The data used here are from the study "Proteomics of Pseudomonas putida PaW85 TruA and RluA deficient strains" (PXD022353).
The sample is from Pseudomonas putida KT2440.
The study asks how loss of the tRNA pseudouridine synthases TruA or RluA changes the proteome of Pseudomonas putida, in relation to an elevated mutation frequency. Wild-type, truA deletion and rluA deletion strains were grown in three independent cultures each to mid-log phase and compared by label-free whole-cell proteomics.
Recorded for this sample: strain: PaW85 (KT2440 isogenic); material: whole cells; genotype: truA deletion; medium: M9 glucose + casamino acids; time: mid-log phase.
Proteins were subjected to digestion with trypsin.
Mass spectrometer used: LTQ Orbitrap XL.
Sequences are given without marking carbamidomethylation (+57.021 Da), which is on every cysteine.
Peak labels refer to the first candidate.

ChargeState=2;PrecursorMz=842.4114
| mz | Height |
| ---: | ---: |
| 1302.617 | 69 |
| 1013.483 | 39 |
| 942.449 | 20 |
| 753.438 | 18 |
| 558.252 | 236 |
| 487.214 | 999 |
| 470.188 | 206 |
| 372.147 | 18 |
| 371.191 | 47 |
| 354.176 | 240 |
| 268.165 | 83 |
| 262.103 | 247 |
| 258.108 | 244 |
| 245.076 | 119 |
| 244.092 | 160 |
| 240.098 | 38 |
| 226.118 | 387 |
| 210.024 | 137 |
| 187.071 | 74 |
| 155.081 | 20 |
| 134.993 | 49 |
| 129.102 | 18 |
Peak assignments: y2+ 262.103, y4+ 487.214, y5+ 558.252, b2+ 187.071, b3+ 258.108, b4+ 371.191, b9+ 942.449, b10+ 1013.483, y2-H2O+ 244.092, y2-NH3+ 245.076, y3-H2O+ 372.147, y4-NH3+ 470.188, b3-H2O+ 240.098, internal PQ 226.118, internal PQQ 354.176
Rank 1: DAAIQSLNEALAPQQD - confident, 99%
Modified residues: none
Theoretical neutral mass: 1682.8111 Da
Explained intensity: 89%
Observed mass: 1682.808 Da
Stretches of unproven order: D1-A2, Q5-E9, P13-Q14, Q15-D16